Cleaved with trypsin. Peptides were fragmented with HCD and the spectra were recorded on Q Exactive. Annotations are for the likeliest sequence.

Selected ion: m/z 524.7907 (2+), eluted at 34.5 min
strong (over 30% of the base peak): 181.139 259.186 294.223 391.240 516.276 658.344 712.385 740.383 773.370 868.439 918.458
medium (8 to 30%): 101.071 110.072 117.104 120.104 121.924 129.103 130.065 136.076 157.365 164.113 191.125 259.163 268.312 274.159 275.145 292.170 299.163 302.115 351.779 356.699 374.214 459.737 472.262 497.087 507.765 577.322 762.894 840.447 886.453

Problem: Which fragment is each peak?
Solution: [(181.139, "y1"), (773.370, "y5"), (658.344, "y4"), (259.186, "b2-NH3"), (391.240, "b3"), (740.383, "b5"), (918.458, "y6-NH3"), (868.439, "b6"), (516.276, "p-NH3++"), (712.385, "a5"), (164.113, "y1-NH3"), (840.447, "a6"), (472.262, "y3"), (136.076, "immonium Y"), (374.214, "b3-NH3"), (577.322, "b4"), (459.737, "y6-NH3++"), (292.170, "y2-NH3"), (302.115, "int DW"), (101.071, "immonium Q")]

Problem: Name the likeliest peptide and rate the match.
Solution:
* IR(+6.02)DWYQR(+6.02) (very high, 99%)

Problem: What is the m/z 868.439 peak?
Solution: The peak at m/z 868.439 is assigned to b6, which represents the first 6 residues (IRDWYQ), charge 1+.

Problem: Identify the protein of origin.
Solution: Keratin, type I cytoskeletal 14 (KRT14, P02533), residues 147 to 153; the same sequence is also encoded elsewhere (other genes: 2).